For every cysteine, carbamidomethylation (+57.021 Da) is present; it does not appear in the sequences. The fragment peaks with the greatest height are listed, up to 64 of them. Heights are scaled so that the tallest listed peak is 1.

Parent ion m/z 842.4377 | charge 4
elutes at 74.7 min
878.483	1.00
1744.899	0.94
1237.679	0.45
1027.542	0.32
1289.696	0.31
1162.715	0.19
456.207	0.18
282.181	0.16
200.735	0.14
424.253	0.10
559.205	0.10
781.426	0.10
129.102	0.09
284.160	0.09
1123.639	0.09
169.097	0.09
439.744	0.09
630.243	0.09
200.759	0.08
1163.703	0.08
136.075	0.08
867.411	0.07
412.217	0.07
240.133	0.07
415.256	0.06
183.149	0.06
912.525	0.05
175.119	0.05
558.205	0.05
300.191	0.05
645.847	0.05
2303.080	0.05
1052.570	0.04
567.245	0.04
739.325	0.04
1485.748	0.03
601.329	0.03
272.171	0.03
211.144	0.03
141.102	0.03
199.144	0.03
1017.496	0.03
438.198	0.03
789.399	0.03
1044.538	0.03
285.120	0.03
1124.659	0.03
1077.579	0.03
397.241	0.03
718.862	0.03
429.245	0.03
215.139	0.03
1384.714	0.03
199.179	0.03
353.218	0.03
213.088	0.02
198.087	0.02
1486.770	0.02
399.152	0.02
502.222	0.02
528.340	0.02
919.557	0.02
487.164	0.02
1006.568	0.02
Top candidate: ISTLLNSLSDYSNTIPAATDPDAKPPPVQGGAR, 0.90
PTMs: none
Calculated monoisotopic mass: 3365.7103 Da
Precursor error: +3.4 ppm
Share of listed intensity explained: 62%
Cleavages seen: 8 of 32
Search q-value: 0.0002
Stretches of unproven order: I1-L4, N6-I15, P16-D20, P21-A23, P26-A32
Fragment annotation:
136.075: Imm-Y
141.102: internal PA-CO
169.097: internal PA
175.119: y1
183.149: internal IP-CO
211.144: internal IP
213.088: internal DP
215.139: internal TL
240.133: internal PAA
282.181: internal IPA
284.160: b3-H2O
353.218: internal IPAA
397.241: b4-H2O
399.152: internal DPDA
412.217: internal PDAK
415.256: b4
439.744: y9++
456.207: internal PAATD
528.340: b5
781.426: y8
878.483: y9
1006.568: y10
1027.542: b10-NH3
1289.696: y13
1744.899: y18

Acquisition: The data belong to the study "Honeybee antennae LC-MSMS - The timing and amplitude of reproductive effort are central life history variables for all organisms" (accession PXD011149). The sample analysed here came from Apis mellifera. The peptides result from digestion with trypsin. Mass spectrometer: Q Exactive.